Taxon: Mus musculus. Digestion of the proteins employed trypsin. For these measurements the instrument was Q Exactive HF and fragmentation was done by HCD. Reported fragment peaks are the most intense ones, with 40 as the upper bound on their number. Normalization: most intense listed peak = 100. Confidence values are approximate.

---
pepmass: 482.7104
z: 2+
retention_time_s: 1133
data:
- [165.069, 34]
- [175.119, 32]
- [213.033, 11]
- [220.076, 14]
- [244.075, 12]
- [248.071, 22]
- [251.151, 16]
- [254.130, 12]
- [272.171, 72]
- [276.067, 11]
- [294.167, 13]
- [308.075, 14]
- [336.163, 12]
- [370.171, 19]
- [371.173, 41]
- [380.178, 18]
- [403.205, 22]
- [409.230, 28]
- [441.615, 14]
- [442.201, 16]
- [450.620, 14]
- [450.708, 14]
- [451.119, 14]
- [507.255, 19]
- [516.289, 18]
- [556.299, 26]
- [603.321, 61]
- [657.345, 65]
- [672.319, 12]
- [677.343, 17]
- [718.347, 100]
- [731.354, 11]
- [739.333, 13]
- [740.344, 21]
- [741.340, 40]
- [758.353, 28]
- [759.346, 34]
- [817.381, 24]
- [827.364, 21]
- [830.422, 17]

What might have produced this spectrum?
* M[Oxidation]C[Carbamidomethyl]TFHPR	0.99

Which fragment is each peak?
| m/z | ion |
|---|---|
| 175.119 | y1 |
| 244.075 | b2-CH4SO |
| 272.171 | y2 |
| 308.075 | b2 |
| 409.230 | y3 |
| 450.708 | precursor-CH4SO++ |
| 556.299 | y4 |
| 657.345 | y5 |
| 817.381 | y6 |
Probable second peptide in the scan: SC[Carbamidomethyl]DSLNNR (2+), giving b2 248.071, y3 403.205, y4 516.289, y5 603.321, y6 718.347